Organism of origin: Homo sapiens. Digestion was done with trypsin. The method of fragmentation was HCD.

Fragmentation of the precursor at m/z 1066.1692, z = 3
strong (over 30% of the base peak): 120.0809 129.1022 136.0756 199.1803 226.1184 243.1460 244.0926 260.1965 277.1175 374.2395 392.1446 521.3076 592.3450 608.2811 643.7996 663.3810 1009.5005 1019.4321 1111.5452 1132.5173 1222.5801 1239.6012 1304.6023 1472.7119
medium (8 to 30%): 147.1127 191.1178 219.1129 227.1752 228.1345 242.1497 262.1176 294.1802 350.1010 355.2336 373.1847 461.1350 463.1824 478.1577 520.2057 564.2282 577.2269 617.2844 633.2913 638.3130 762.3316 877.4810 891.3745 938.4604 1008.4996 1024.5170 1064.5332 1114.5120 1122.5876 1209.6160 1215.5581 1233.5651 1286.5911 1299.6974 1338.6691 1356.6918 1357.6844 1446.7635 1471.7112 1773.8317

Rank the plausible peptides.
VGTDM(+15.99)LEEQITAFEDYVQSM(+15.99)DVAAFNKI
Reliability: good, 90%

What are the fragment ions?
260.1965 (y2 +KI), 374.2395 (y3 +N), 521.3076 (y4 +F), 592.3450 (y5 +A), 663.3810 (y6 +A), 877.4810 (y8 +DV), 1024.5170 (y9 +M(+15.99)), 1111.5452 (y10 +S), 1239.6012 (y11 +Q), 1338.6691 (y12 +V), 520.2057 (b5), 633.2913 (b6 +L), 762.3316 (b7 +E), 891.3745 (b8 +E), 1019.4321 (b9 +Q), 1132.5173 (b10 +I), 1233.5651 (b11 +T), 1304.6023 (b12 +A), 1222.5801 (y11-NH3), 1114.5120 (b10-H2O), 1215.5581 (b11-H2O), 1286.5911 (b12-H2O), 129.1022 (a2), 191.1178 (int(AF-CO)), 219.1129 (int(AF)), 228.1345 (int(VQ)), 242.1497 (int(QI)), 243.1460 (int(NK)), 262.1176 (int(FN)), 277.1175 (int(FE)), 350.1010 (int(SM(+15.99)D)), 392.1446 (int(FED)), 463.1824 (int(AFED)), 478.1577 (int(QSM(+15.99)D)), 120.0809 (imm F), 136.0756 (imm Y)

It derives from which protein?
Elongation factor 1-beta (EEF1B2, P24534), residues 198 to 225.

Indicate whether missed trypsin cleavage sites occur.
Yes, 1: after K27.